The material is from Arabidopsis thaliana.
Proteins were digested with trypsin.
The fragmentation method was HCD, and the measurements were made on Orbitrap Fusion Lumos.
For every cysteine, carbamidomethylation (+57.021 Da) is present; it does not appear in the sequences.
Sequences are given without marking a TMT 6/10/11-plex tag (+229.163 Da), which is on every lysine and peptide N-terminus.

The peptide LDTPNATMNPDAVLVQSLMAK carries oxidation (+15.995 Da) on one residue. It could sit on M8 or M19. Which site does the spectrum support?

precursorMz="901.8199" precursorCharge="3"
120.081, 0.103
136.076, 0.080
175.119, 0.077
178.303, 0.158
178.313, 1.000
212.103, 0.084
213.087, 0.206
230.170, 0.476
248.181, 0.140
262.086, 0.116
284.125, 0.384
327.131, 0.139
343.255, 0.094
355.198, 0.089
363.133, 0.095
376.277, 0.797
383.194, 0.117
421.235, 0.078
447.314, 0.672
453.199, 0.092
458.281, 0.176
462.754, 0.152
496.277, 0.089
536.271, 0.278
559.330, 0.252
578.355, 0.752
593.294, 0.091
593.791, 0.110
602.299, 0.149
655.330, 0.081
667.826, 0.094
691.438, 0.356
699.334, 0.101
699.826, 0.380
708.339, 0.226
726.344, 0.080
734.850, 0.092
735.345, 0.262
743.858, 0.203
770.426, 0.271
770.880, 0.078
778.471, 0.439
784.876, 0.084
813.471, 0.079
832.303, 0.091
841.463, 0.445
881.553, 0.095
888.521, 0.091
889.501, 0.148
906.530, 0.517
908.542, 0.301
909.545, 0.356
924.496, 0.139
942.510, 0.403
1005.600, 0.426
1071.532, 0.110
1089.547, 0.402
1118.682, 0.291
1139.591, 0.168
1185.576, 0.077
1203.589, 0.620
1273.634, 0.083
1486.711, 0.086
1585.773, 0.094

Site: M8. Peptide: LDTPNATM(ox)NPDAVLVQSLMAK. Compatible with y3+ at 578.355, y6+ at 906.530 and b9+ at 1203.589: M8. Not compatible: M19.

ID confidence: firm
Interpreted peaks: internal PN at 212.103, internal PD at 213.087, tag ion at 230.170, internal M(ox)N at 262.086, internal PDA at 284.125, internal NPD at 327.131, b1+ at 343.255, internal TM(ox)N at 363.133, y1+ at 376.277, internal PDAV at 383.194, y2+ at 447.314, b2+ at 458.281, internal PDAVL at 496.277, b3+ at 559.330, y3+ at 578.355, y4+ at 691.438, b5+ at 770.426, y5+ at 778.471, a6+ at 813.471, b6+ at 841.463, y6-H2O+ at 888.521, y6-NH3+ at 889.501, y6+ at 906.530, b7-H2O+ at 924.496, b7+ at 942.510, y7+ at 1005.600, b8-H2O+ at 1071.532, b8+ at 1089.547, y8+ at 1118.682, b9-CH4SO+ at 1139.591, b9-H2O+ at 1185.576, b9+ at 1203.589, b12+ at 1486.711, b13+ at 1585.773